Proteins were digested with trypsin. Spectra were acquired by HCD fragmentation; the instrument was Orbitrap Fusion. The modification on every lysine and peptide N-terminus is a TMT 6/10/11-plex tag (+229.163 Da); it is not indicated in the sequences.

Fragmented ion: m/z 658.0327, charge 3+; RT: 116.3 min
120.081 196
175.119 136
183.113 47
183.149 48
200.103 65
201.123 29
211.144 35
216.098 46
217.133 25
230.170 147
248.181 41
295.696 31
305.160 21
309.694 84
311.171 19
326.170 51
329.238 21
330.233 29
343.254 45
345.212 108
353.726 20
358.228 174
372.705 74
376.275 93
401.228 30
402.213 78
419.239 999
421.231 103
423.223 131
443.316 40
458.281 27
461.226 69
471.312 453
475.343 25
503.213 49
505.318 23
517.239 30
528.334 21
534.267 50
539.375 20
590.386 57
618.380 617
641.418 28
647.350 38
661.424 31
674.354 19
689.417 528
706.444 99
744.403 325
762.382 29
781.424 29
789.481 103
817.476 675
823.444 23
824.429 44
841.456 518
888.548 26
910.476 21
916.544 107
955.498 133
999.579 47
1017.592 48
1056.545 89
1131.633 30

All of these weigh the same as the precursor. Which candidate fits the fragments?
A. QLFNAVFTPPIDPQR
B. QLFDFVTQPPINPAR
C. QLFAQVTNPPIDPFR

(C)

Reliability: near certain
Peaks accounted for:
120.081 → Imm-F
175.119 → y1
183.113 → int. VT-18
183.149 → int. PI-28
200.103 → int. AQ
201.123 → int. VT
211.144 → int. PI
216.098 → int. TN
230.170 → intact tag
305.160 → y2-17
326.170 → int. PID
330.233 → a1
358.228 → b1
372.705 → y6(2+)
401.228 → y3-18
402.213 → y3-17
419.239 → y3
421.231 → y7(2+)
423.223 → int. PPID
443.316 → a2
471.312 → b2
517.239 → y4-17
534.267 → y4
590.386 → a3
618.380 → b3
647.350 → y5
661.424 → a4
689.417 → b4
744.403 → y6
789.481 → a5
817.476 → b5
823.444 → y7-18
824.429 → y7-17
841.456 → y7
888.548 → a6
916.544 → b6
955.498 → y8
999.579 → b7-18
1017.592 → b7
1056.545 → y9
1131.633 → b8